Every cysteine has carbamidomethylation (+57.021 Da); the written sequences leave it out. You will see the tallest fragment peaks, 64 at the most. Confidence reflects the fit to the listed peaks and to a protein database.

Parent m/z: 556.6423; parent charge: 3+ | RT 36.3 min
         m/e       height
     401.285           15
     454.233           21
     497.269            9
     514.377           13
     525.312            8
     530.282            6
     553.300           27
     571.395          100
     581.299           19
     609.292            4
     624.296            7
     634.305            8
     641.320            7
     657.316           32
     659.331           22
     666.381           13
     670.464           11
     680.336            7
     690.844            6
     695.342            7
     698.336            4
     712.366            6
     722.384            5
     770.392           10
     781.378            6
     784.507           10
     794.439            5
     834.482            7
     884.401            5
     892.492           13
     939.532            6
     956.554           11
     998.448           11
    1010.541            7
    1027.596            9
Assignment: ILDNGQAGDNVGLLLR
Est. probability: 0.90
Other possibilities: none in contention
PTMs: none
Chemical formula: C71H122N22O24
Theoretical neutral mass: 1666.9002 Da
Precursor mass error: +2.9 ppm
Backbone bonds with an ion: 7 of 15
Peaks accounted for: 401.285 is y3 | 514.377 is y4 | 571.395 is y5 | 624.296 is b6-NH3 | 641.320 is b6 | 670.464 is y6 | 695.342 is b7-NH3 | 712.366 is b7 | 784.507 is y7 | 884.401 is b9 | 939.532 is y9-NH3 | 956.554 is y9 | 998.448 is b10 | 1027.596 is y10

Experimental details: The biological material was derived from Arabidopsis thaliana. Sample details: strain: Col-0; time: 2.5 weeks growth; medium: soil, 16 hour photoperiod. The digest was prepared with trypsin. Data acquired on Q Exactive.